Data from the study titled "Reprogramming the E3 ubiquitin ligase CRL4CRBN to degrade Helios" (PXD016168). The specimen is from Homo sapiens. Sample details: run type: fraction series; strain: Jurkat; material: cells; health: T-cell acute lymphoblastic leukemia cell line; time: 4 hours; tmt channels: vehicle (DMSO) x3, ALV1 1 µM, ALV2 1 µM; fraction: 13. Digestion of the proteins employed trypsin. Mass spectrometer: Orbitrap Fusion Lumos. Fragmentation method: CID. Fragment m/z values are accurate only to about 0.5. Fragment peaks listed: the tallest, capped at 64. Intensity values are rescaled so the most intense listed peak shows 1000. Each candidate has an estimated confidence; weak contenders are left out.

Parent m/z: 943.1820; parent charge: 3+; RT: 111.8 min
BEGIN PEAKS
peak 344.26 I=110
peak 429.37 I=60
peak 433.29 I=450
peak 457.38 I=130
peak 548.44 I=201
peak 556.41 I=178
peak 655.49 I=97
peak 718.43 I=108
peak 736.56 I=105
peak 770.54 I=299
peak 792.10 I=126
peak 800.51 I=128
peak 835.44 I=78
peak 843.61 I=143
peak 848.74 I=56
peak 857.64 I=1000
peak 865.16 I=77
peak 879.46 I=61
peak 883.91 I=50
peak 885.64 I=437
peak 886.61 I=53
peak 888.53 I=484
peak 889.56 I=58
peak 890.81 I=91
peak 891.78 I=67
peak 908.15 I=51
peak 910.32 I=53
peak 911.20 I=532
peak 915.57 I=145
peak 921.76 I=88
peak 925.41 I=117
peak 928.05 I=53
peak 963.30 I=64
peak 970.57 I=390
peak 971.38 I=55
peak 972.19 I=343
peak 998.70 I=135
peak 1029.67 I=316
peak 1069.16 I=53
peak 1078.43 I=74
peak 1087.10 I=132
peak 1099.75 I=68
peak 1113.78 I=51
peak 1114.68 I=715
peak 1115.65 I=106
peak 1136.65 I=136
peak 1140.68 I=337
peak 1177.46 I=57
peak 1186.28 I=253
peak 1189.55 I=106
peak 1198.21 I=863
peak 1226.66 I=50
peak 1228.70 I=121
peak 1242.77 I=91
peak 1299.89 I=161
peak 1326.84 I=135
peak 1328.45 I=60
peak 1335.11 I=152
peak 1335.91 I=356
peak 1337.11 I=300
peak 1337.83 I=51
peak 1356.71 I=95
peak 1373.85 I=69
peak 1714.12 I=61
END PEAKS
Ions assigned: y2 = 433.29 | y3 = 548.44 | y6 = 888.53 | y8 = 1114.68 | y9 2+ = 736.56 | y10 2+ = 800.51 | y11 2+ = 865.16 | y12 2+ = 915.57 | y13 2+ = 972.19 | y14 2+ = 1029.67 | y15 2+ = 1087.10 | y16 2+ = 1136.65 | y17 2+ = 1186.28 | y18 2+ = 1242.77 | b1 = 344.26 | b2 = 457.38 | b3 = 556.41 | b4 = 655.49 | b5 = 770.54 | b6 = 885.64 | b7 = 998.70 | b8 = 1099.75 | b9 = 1228.70 | b10 = 1356.71 | b11 = 1714.12 | b11 2+ = 857.64 | b13 2+ = 970.57 | b16 2+ = 1140.68 | b17 2+ = 1198.21 | b18 2+ = 1226.66 | y13-H2O 2+ = 963.30 | b11-H2O 2+ = 848.74 | a2 = 429.37 | b6 isotope = 886.61 | y6 isotope = 889.56 | y8 isotope = 1115.65
Proposed peptide: [+229.1629]-NIVVDDITEQK[+229.1629]PEPQDDGK[+229.1629] - very high
Modified residues: a TMT 6/10/11-plex tag on the N-terminus, a TMT 6/10/11-plex tag on K11 and a TMT 6/10/11-plex tag on K19
Precursor mass error: +0.8 ppm
Share of listed intensity explained: 72%
Bonds covered: 15 of 18
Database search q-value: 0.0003
Taxon: Homo sapiens
Observed mass: 2826.524 Da